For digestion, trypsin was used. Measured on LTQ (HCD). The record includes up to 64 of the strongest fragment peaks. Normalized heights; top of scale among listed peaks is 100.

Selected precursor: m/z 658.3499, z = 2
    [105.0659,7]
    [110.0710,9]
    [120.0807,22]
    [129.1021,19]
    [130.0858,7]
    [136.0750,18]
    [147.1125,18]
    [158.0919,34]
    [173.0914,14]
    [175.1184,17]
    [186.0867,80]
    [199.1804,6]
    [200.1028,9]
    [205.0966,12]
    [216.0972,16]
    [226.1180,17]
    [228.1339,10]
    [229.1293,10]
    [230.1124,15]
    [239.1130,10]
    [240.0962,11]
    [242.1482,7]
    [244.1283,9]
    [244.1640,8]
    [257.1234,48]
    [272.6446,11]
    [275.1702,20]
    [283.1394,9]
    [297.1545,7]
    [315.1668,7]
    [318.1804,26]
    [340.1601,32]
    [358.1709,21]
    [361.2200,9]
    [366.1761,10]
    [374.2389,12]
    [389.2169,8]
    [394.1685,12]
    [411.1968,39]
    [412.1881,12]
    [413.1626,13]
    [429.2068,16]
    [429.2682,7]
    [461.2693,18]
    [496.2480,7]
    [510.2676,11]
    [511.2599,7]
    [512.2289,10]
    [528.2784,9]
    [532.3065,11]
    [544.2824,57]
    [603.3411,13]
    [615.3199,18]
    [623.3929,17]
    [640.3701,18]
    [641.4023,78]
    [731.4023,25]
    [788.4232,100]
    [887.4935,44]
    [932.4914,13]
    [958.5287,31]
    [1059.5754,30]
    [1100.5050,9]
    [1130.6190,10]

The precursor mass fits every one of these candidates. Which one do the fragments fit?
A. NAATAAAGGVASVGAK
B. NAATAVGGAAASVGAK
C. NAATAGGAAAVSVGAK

The peptide is NAATAVGGAAASVGAK (B). Per candidate, the matched b and y ions number 13 for A, 17 for B and 12 for C.

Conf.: confident, 99%
Explained peaks: {"129.1021": "y1-18", "130.0858": "y1-17", "147.1125": "y1", "158.0919": "a2", "173.0914": "int(AT)", "186.0867": "b2", "200.1028": "int(GAA)", "226.1180": "int(AAT-18)", "228.1339": "int(AVG)", "229.1293": "a3", "230.1124": "int(AAS)", "239.1130": "b3-18", "240.0962": "b3-17", "244.1283": "int(AAT)", "257.1234": "b3", "275.1702": "y3", "315.1668": "int(AATA)", "340.1601": "b4-18", "358.1709": "b4", "374.2389": "y4", "411.1968": "b5-18", "429.2068": "b5", "461.2693": "y5", "510.2676": "b6-18", "528.2784": "b6", "532.3065": "y6", "603.3411": "y7", "731.4023": "y9", "788.4232": "y10", "887.4935": "y11", "958.5287": "y12", "1059.5754": "y13", "1130.6190": "y14"}